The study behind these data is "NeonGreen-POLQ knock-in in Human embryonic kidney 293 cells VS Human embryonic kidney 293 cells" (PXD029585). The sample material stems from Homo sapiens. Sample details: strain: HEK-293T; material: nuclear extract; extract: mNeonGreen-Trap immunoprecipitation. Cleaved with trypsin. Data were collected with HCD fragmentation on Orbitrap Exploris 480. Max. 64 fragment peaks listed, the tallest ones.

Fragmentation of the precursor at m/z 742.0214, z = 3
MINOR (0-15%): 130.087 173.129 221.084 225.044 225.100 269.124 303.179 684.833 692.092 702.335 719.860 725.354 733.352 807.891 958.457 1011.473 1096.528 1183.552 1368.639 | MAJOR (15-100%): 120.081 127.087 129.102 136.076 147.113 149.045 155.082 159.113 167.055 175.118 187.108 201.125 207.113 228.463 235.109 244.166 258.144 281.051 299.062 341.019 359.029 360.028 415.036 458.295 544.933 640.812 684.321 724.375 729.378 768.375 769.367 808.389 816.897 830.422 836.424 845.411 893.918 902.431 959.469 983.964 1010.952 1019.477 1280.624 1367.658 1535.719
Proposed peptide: SVAYNGPPASPSHETGAFAHAR
Estimated confidence: firm, 99%
Alternatives: none found
Formula: C97H142N30O31 | Monoisotopic mass: 2223.0457 Da | Precursor error: -1.5 ppm | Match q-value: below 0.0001 | Protein match: Serine/threonine-protein kinase MARK1 (MARK1, Q9P0L2) | Residues: 624-645 | Neutral mass: 2223.042 Da | Order not shown by the fragments: S1-V2, P8-A9, G16-A21
Fragment annotation:
  175.118 y1+ +R
  729.378 y7+
  830.422 y8+ +T
  959.469 y9+ +E
  1096.528 y10+ +H
  1183.552 y11+ +S
  1280.624 y12+ +P
  640.812 y12++
  1367.658 y13+ +S
  684.321 y13++
  1535.719 y15+ +PA
  768.375 y15++
  816.897 y16++ +P
  845.411 y17++ +G
  902.431 y18++ +N
  983.964 y19++ +Y
  1019.477 y20++ +A
  187.108 b2+ +SV
  258.144 b3+ +A
  807.891 y16-H2O++
  808.389 y16-NH3++
  893.918 y18-NH3++
  1010.952 y20-NH3++
  159.113 a2+
  127.087 GP-CO internal
  155.082 GP internal
  207.113 AY-CO internal
  225.100 SH internal
  235.109 AY internal
  269.124 NGP internal
  120.081 F immonium
  136.076 Y immonium